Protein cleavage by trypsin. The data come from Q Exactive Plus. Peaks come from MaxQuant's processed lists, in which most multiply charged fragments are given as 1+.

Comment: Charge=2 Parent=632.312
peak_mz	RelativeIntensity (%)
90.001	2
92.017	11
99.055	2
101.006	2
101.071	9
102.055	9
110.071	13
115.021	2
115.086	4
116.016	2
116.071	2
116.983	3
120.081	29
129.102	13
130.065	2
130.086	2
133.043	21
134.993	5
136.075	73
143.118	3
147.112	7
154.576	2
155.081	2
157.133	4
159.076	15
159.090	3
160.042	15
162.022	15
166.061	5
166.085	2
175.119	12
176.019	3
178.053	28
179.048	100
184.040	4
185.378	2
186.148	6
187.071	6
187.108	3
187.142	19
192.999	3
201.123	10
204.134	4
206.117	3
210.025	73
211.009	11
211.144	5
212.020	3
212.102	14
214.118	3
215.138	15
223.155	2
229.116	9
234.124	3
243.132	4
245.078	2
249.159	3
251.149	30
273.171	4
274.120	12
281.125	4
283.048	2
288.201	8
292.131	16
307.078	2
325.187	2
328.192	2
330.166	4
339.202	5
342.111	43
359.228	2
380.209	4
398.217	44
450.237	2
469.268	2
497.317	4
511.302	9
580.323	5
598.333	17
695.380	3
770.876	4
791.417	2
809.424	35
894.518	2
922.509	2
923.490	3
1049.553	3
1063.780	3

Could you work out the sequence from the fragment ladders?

Since the precursor at m/z 632.312 has charge 2+, its neutral mass is 1262.609 Da.

With a proton (1.007) as the starting point, the b ladder from the N-terminus reads:
b2 251.149: +250.142 = a gap that could be H + L/I
b3 398.217: +147.068 = F
b4 511.302: +113.085 = L/I
b5 598.333: +87.031 = S
b6 695.380: +97.047 = P
b7 809.424: +114.044 = N
b8 922.509: +113.085 = L/I
Last b ion to MH+ minus water: 323.10 = a gap that could be C(+57.02) + Y

Together the steps give [gap 250.142]FLSPNL[gap 323.10], with each open stretch written as its mass. Leu and Ile weigh the same, so both are written L.

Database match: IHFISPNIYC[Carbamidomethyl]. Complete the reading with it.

Gap 250.142 -> IH (250.143)
Gap 323.10 -> YC[Carbamidomethyl] (323.094)
Total: 1262.612 Da calculated, 1262.609 Da from the precursor.

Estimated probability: 0.99
Fragment assignments:
immonium H 110.071
immonium F 120.081
immonium C(cam) 133.043
immonium Y 136.075
y1 179.048
internal IS 201.123
internal PN 212.102
a2 223.155
b2 251.149
internal PNI 325.187
y2 342.111
b3-H2O 380.209
b3 398.217
b4 511.302
b5-H2O 580.323
b5 598.333
b6 695.380
b7-H2O 791.417
b7 809.424
a8 894.518
b8 922.509